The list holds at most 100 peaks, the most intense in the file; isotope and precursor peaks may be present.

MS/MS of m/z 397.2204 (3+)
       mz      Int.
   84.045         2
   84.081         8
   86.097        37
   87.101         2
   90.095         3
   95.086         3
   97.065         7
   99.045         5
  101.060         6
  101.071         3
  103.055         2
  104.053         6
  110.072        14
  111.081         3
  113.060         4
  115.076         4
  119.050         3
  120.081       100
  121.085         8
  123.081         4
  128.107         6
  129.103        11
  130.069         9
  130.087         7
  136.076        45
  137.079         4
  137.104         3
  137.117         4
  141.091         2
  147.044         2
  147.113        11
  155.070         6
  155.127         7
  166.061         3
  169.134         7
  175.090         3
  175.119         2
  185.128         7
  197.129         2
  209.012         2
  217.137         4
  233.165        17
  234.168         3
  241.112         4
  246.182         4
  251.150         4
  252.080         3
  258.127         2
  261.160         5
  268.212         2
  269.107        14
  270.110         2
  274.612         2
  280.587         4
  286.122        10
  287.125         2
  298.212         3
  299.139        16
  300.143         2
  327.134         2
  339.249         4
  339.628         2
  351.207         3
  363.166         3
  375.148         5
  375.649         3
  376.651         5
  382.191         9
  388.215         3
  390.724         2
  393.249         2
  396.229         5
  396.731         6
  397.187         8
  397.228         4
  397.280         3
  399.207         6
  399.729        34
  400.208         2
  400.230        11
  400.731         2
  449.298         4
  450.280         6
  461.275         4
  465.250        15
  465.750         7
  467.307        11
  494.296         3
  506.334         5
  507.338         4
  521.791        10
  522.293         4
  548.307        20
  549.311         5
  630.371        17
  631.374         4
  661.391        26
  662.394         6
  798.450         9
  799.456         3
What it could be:
1. FLMHLSYLR(+10) (0.99)
Modifications: a heavy SILAC label on R9
Intensity explained: 59%
Cleavages seen: 8 of 8
Observed mass: 1188.639 Da
Residues the ladder does not order: none
Assigned peaks: 86.097 L/I immonium; 87.101 L/I immonium 13C; 104.053 M immonium; 110.072 H immonium; 120.081 F immonium; 121.085 F immonium 13C; 136.076 Y immonium; 137.079 Y immonium 13C; 185.128 y1; 233.165 a2; 234.168 a2 13C; 241.112 internal MH-CO; 251.150 internal HL; 261.160 b2; 269.107 internal MH; 270.110 internal MH 13C; 298.212 y2; 382.191 internal LMH; 390.724 y6-H2O++; 399.729 y6++; 400.230 y6++ 13C; 400.731 y6++ 13C2; 461.275 y3; 465.250 y7++; 465.750 y7++ 13C; 521.791 y8++; 522.293 y8++ 13C; 548.307 y4; 549.311 y4 13C; 661.391 y5; 662.394 y5 13C; 798.450 y6; 799.456 y6 13C

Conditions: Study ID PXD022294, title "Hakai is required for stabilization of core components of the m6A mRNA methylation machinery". The biological source of the sample is Drosophila melanogaster. Protease for the digest: trypsin. Mass spectrometer: Q Exactive Plus. Fragmentation method: HCD.